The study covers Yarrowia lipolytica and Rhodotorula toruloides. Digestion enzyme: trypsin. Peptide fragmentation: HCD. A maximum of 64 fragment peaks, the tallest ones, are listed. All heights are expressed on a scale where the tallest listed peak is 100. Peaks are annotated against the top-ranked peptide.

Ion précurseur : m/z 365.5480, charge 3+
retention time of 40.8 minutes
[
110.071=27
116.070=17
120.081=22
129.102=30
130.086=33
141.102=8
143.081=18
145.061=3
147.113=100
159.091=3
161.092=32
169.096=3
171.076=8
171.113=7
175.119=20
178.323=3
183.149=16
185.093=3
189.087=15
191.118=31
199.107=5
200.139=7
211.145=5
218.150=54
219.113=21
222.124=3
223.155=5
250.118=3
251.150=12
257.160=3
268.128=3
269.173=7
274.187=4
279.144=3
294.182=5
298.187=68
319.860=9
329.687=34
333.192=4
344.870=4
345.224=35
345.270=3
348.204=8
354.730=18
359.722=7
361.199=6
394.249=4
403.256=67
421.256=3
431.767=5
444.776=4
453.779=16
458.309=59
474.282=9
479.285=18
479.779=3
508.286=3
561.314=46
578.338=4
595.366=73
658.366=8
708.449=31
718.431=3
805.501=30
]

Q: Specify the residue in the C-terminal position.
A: That is arginine (R).

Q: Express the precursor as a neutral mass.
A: 1093.622 Da = 3 × (m/z − 1.00728).

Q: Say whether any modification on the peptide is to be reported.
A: No, nothing to report.

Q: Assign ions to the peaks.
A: 175.119 (y1+), 274.187 (y2+), 345.224 (y3+), 458.309 (y4+), 595.366 (y5+), 298.187 (y5++), 708.449 (y6+), 354.730 (y6++), 805.501 (y7+), 403.256 (y7++), 269.173 (y7+++), 453.779 (y8++), 189.087 (b2+), 257.160 (y2-NH3+), 578.338 (y5-NH3+), 444.776 (y8-H2O++), 171.076 (b2-H2O+), 161.092 (a2+), 171.113 (int(AV)), 183.149 (int(PL-CO)), 199.107 (int(TP)), 211.145 (int(PL)), 223.155 (int(LH-CO)), 251.150 (int(LH)), 348.204 (int(PLH)), 421.256 (int(HLAV)), 110.071 (Imm-H)

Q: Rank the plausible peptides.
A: TSTPLHLAVR 99%